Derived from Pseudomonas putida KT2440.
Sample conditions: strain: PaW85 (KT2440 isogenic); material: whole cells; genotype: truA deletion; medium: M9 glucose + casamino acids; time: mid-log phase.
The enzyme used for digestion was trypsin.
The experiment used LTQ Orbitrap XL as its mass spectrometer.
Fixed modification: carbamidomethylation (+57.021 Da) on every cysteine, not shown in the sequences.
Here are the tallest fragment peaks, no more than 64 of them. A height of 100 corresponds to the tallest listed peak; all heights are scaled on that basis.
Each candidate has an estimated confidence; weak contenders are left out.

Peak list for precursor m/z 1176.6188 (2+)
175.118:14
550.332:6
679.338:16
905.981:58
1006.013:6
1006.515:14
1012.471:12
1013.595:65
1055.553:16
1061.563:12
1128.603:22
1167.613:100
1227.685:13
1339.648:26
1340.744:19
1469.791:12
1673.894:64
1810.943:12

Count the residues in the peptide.
Residue count: 20.

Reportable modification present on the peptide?
None.

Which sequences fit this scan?
EIVAEHGFELVDHNLVLYVR
ID confidence: high, 99%

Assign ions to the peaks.
175.118  y1
550.332  y4
679.338  b6
905.981  y15²⁺
1006.013  y17²⁺
1006.515  y17²⁺ isotope
1012.471  b9
1013.595  y8
1055.553  y18²⁺
1128.603  y9
1167.613  precursor-H2O²⁺
1227.685  y10
1339.648  b12
1469.791  y12
1673.894  y14
1810.943  y15

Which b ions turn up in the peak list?
b6, b9 and b12.

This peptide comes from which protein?
Ferric uptake regulation protein (fur, Q52083), residues 112 to 131.

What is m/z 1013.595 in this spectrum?
The peak at m/z 1013.595 comes from y8, that is, the last 8 residues (HNLVLYVR), charge 1+.